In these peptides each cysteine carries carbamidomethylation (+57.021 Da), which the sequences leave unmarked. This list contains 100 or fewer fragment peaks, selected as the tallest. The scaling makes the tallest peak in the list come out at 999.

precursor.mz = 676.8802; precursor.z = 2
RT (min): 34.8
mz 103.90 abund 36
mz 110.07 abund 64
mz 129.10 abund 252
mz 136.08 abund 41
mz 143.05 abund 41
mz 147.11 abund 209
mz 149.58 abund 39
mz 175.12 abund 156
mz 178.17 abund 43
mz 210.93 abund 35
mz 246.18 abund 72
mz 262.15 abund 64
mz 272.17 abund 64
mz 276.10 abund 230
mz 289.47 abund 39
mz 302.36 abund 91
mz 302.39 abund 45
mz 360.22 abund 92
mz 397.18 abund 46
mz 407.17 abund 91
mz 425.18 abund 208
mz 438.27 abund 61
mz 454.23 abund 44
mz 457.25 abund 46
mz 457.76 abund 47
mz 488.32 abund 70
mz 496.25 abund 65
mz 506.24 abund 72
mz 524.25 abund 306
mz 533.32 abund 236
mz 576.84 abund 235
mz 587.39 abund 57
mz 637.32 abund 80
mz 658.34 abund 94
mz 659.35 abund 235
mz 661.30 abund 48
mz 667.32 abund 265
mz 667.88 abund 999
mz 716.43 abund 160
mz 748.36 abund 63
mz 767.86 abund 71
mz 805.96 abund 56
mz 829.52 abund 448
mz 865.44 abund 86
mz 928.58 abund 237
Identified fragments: 147.11 -> y1 +K | 246.18 -> y2 +V | 360.22 -> y3 +N | 488.32 -> y4 +K | 587.39 -> y5 +V | 716.43 -> y6 +E | 829.52 -> y7 +L | 928.58 -> y8 +V | 533.32 -> y9^2 +H | 576.84 -> y10^2 +S | 425.18 -> b4 | 524.25 -> b5 +V | 637.32 -> b6 +L | 865.44 -> b8 +EV | 129.10 -> y1-H2O | 407.17 -> b4-H2O | 506.24 -> b5-H2O | 748.36 -> b7-H2O | 397.18 -> a4 | 496.25 -> a5 | 667.88 -> prec-H2O^2 | 110.07 -> imm(H)
Candidates: {"EASHVLEVKNVK": "99%"}
Modifications: none | Formula: C59H101N17O19 | Monoisotopic mass: 1351.7460 Da | Mass error: -0.1 ppm | Cleavages seen: 10 of 11 | Protein match: Serine/threonine-protein kinase MRCK beta (CDC42BPB, Q9Y5S2) | Position in protein: 705-716 | Species: Homo sapiens

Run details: The material is from Homo sapiens. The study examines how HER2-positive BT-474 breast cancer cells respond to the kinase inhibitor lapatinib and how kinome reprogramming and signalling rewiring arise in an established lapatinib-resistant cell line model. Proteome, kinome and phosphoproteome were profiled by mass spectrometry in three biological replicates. Protein digestion was performed with trypsin. The spectra were recorded with HCD fragmentation.